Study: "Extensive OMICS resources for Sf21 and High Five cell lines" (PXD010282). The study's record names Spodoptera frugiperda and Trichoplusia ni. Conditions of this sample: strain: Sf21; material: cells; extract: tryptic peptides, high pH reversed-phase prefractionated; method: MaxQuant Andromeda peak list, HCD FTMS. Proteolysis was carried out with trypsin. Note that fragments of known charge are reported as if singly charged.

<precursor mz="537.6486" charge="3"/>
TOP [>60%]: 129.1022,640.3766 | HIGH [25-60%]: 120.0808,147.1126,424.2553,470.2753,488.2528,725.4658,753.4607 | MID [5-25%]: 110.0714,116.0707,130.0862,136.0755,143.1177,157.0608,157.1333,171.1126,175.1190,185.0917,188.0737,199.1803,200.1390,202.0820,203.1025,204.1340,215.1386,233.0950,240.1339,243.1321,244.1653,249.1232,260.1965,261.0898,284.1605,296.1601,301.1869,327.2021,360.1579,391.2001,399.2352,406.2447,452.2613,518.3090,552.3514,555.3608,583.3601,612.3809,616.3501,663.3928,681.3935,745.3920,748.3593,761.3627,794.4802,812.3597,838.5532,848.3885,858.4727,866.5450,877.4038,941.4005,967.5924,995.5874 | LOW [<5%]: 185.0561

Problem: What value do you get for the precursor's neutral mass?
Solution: It is 1609.924 Da, since (m/z − 1.00728) × 3 gives that value.

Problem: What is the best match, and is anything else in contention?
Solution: RLEALGILEKPPM(ox)K (99%)

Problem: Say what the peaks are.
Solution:
  129.1022 y1-H2O
  130.0862 y1-NH3
  147.1126 y1
  327.2021 y3-CH4SO
  391.2001 y3
  399.2352 b3
  424.2553 y4-CH4SO
  452.2613 b4-H2O
  470.2753 b4
  488.2528 y4
  552.3514 y5-CH4SO
  555.3608 a5
  583.3601 b5
  612.3809 a6
  616.3501 y5
  640.3766 b6
  681.3935 y6-CH4SO
  725.4658 a7
  745.3920 y6
  753.4607 b7
  794.4802 y7-CH4SO
  838.5532 a8
  858.4727 y7
  866.5450 b8
  967.5924 a9
  995.5874 b9

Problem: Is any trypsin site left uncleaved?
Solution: Missed after R1; count 1.